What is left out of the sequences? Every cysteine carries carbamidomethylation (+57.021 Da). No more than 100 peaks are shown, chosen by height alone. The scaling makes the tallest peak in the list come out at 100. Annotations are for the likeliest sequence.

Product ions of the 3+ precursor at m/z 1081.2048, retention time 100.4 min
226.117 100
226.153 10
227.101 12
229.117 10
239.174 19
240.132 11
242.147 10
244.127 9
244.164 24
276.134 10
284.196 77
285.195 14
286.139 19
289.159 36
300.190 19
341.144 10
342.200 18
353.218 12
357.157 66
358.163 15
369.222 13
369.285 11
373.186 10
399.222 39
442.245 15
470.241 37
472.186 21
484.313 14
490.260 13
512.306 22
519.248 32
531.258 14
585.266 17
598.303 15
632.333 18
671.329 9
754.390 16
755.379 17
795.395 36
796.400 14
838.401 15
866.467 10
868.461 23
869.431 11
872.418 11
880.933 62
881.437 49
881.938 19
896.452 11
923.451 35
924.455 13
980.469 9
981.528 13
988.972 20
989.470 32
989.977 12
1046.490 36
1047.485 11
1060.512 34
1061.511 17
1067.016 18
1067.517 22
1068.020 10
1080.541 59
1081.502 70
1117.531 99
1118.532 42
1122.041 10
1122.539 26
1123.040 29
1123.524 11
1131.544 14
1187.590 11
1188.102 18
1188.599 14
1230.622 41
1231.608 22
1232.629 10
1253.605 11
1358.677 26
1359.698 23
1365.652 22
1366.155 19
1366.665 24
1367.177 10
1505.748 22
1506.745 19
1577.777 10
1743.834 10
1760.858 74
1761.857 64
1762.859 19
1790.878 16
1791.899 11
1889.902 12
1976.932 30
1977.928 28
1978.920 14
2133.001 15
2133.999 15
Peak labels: y2+ +NR = 289.16, y4+ +TE = 519.25, y5+ +L = 632.33, y6+ +Y = 795.40, y7+ +Q = 923.45, y8+ +H = 1060.51, y9+ +G = 1117.53, y10+ +I = 1230.62, y11+ +Q = 1358.68, y12+ +F = 1505.75, y15+ +PSA = 1760.86, y15++ = 880.93, y16+ +E = 1889.90, y17+ +S = 1976.93, y17++ = 988.97, y19+ +GV = 2133.00, y19++ = 1067.02, y21++ +IQ = 1187.59, y24++ +PQM = 1365.65, b3+ +LGL = 284.20, b5+ +LD = 512.31, b8+ +PQM = 868.46, b9+ +I = 981.53, y11-NH3++ = 671.33, y15-NH3+ = 1743.83, y15-NH3++ = 872.42, y17-NH3++ = 980.47, y20-H2O++ = 1122.04, y20-NH3++ = 1122.54, a5+ = 484.31, internal-PQ = 226.12, internal-EP = 227.10, internal-LD = 229.12, internal-IQ = 242.15, internal-GVS = 244.13, internal-FQ = 276.13, internal-DPQ = 341.14, internal-LLD = 342.20, internal-PQM = 357.16, internal-QMI = 373.19, internal-GLLD = 399.22, internal-PQMI = 470.24, internal-DPQM = 472.19, internal-PQM M+1 = 358.16, y6+ M+1 = 796.40, y15++ M+1 = 881.44, y15++ M+2 = 881.94, y7+ M+1 = 924.46, y17++ M+1 = 989.47, y17++ M+2 = 989.98, y8+ M+1 = 1061.51, y19++ M+1 = 1067.52, y19++ M+2 = 1068.02, y9+ M+1 = 1118.53, y20-NH3++ M+1 = 1123.04, y24++ M+1 = 1366.16, y24++ M+2 = 1366.67, y24++ M+3 = 1367.18, y12+ M+1 = 1506.75, y15+ M+1 = 1761.86, y15+ M+2 = 1762.86, y17+ M+1 = 1977.93, y17+ M+2 = 1978.92, y19+ M+1 = 2134.00
Suggested sequence: LGLLDPQMIQGVSEPSAFQIGHQYLTENR
ID confidence: good, 90%
Modified residues: none
Molecular formula: C143H225N39O45S
Theoretical neutral mass: 3240.6237 Da
Error: -9.6 ppm
Explained intensity: 73%
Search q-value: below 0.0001

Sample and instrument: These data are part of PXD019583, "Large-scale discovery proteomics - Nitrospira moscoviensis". Organism(s): Nitrospira moscoviensis. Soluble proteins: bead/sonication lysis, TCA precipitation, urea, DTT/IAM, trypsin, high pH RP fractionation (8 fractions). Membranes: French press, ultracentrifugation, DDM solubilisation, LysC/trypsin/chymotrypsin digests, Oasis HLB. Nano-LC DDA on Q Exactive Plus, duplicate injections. Sample details: run type: fraction series; strain: M-1; genome: NZ_CP011801.1; material: cells; medium: NOB mineral salts medium with nitrite; setting: membrane bioreactor, steady state; extract: soluble protein fraction, high pH reversed-phase fractionated; fraction: high pH fraction 6. Enzyme: trypsin.